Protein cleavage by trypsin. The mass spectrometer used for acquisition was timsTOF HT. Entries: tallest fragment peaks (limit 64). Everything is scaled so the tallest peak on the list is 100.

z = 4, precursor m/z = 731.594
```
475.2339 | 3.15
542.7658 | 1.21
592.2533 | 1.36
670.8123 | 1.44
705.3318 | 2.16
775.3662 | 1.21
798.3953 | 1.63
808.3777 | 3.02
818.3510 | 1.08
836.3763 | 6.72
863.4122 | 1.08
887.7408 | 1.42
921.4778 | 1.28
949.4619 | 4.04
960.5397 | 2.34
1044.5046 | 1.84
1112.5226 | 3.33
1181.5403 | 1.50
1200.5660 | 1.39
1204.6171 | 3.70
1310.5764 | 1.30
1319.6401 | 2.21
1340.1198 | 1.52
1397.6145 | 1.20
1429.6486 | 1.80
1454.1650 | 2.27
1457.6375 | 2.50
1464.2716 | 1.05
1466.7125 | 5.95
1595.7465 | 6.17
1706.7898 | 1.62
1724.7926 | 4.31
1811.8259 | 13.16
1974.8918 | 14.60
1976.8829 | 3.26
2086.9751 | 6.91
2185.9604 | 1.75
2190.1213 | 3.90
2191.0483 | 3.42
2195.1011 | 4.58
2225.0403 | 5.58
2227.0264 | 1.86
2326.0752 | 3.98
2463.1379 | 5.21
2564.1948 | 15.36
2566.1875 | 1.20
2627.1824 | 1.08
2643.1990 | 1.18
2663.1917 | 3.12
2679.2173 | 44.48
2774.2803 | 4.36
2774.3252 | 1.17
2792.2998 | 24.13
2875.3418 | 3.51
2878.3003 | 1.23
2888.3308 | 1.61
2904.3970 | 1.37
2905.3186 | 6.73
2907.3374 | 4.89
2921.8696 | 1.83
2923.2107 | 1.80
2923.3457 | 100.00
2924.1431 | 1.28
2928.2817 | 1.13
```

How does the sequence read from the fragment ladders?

Precursor (4+) at m/z 731.594: neutral mass 2922.347 Da.

y ladder from the C-terminus, baseline water + proton = 19.018:
y ion 960.5397: +941.5219 = unidentified residues
y ion 1204.6171: +244.0774 = perhaps D + E, or M(+15.99) + P (order unknown)
y ion 1319.6401: +115.0230 = D
y ion 1466.7125: +147.0724 = F
y ion 1595.7465: +129.0340 = E
y ion 1724.7926: +129.0461 = E
y ion 1811.8259: +87.0333 = S
y ion 1974.8918: +163.0659 = Y
y ion 2225.0403: +250.1485 = perhaps H + L/I (order unknown)
y ion 2326.0752: +101.0349 = T
y ion 2463.1379: +137.0627 = H
y ion 2564.1948: +101.0569 = T
y ion 2679.2173: +115.0225 = D
y ion 2792.2998: +113.0825 = L/I
Spacing between the final y ion and MH+: 131.05 = M

Take a proton (1.007) as the start and read the b series from the N-terminus:
b ion 836.3763: +835.3690 = unidentified residues
b ion 949.4619: +113.0856 = L/I
b ion 1112.5226: +163.0607 = Y
b ion 1457.6375: +345.1149 = unidentified residues

Given the precursor mass, the b ion at 836.3763 and the y ion at 2225.0403 break bonds that are 137.06 apart: H

Result: MLDTHTHLYSEEFD<gap 244.0774><gap 941.5219>, incomplete where a mass is shown. Leu and Ile weigh the same, so both are written L.

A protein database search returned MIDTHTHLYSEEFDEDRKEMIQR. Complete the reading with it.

Gap 244.0774 -> ED (244.070)
Gap 941.5219 -> RKEMIQR (941.523)
The peptide's calculated mass is 2922.328 Da.

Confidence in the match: confident
Peaks accounted for: 475.23: b8++, 808.38: a7, 836.38: b7, 949.46: b8, 960.54: y7, 1044.50: y16++, 1112.52: b9, 1181.54: b10-H2O, 1204.62: y9, 1310.58: b11-H2O, 1319.64: y10, 1340.12: y21++, 1429.65: a12, 1457.64: b12, 1466.71: y11, 1595.75: y12, 1706.79: y13-H2O, 1724.79: y13, 1811.83: y14, 1974.89: y15, 2225.04: y17, 2326.08: y18, 2463.14: y19, 2564.19: y20, 2679.22: y21, 2774.28: y22-H2O, 2792.30: y22, 2923.35: precursor